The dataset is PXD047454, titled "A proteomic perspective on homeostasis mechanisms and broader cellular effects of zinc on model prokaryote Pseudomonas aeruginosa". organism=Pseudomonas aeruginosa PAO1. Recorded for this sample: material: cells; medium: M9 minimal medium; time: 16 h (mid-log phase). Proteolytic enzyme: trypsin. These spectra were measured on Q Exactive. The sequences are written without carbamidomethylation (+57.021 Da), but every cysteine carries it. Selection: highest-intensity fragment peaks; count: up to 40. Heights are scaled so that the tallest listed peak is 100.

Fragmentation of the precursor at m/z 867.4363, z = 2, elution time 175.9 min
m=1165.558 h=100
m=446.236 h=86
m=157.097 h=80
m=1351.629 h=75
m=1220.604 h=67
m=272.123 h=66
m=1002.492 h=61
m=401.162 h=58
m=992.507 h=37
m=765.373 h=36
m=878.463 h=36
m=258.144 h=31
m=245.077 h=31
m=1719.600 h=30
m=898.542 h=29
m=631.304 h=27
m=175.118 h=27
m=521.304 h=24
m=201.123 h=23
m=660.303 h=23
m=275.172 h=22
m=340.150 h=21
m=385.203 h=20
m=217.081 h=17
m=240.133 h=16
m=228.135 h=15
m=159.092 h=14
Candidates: {"GVEDLDLNLEDFVQK": "98%"}
Chemical formula: C76H120N18O28 | Theoretical neutral mass: 1732.8519 Da | Share of listed intensity explained: 37% | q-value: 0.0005 | Organism: Pseudomonas aeruginosa | Observed mass: 1732.858 Da | Order not fixed by the main ion series: G1-V2, E3-D4, D6-L7, E10-D11, F12-V13, Q14-K15
Ion assignments: 275.17 -> y2+ +QK, 521.30 -> y4+ +FV, 765.37 -> y6+ +ED, 878.46 -> y7+ +L, 992.51 -> y8+ +N, 1220.60 -> y10+ +DL, 157.10 -> b2+ +GV, 401.16 -> b4+ +ED, 258.14 -> a3+